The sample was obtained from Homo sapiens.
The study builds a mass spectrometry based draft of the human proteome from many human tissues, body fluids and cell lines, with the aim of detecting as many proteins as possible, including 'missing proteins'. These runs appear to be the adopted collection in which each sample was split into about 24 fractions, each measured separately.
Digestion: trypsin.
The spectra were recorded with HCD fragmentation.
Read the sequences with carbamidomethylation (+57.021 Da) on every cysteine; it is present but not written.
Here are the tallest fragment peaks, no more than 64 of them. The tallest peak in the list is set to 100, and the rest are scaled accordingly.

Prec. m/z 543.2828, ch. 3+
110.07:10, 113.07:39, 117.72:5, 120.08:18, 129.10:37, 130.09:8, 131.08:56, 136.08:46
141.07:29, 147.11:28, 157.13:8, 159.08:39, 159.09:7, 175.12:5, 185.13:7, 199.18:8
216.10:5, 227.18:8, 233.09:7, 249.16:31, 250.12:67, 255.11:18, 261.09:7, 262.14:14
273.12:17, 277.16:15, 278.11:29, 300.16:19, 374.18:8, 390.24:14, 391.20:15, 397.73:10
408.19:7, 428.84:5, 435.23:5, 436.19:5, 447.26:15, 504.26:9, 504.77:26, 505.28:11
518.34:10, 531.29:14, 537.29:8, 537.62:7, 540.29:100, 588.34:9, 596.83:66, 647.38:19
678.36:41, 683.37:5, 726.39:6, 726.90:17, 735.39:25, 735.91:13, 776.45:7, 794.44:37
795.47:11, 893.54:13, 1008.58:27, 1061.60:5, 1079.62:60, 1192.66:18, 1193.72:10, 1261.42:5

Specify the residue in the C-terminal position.
Residue: lysine (K).

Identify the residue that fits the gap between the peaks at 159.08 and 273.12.
For a gap of 114.04, the match is asparagine (N), with residue mass 114.04.

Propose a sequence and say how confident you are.
1. GTNYLADVFEKKDK | 99%

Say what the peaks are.
* 120.08 = Imm-F
* 129.10 = y1-H2O
* 130.09 = y1-NH3
* 131.08 = a2
* 136.08 = Imm-Y
* 141.07 = b2-H2O
* 147.11 = y1
* 157.13 = internal LA-CO
* 159.08 = b2
* 185.13 = internal LA
* 216.10 = internal TN
* 249.16 = internal YL-CO
* 250.12 = internal NY-CO
* 255.11 = b3-H2O
* 262.14 = y2
* 273.12 = b3
* 277.16 = internal YL
* 278.11 = internal NY
* 300.16 = internal LAD
* 390.24 = y3
* 391.20 = internal NYL
* 397.73 = y6++
* 447.26 = y7++
* 504.77 = y8++
* 518.34 = y4
* 531.29 = y9-H2O++
* 540.29 = y9++
* 596.83 = y10++
* 647.38 = y5
* 678.36 = y11++
* 726.39 = y12-H2O++
* 735.39 = y12++
* 794.44 = y6
* 1192.66 = y10

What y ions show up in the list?
y1, y2, y3, y4, y5, y6, y7, y8, y9, y10, y11 and y12.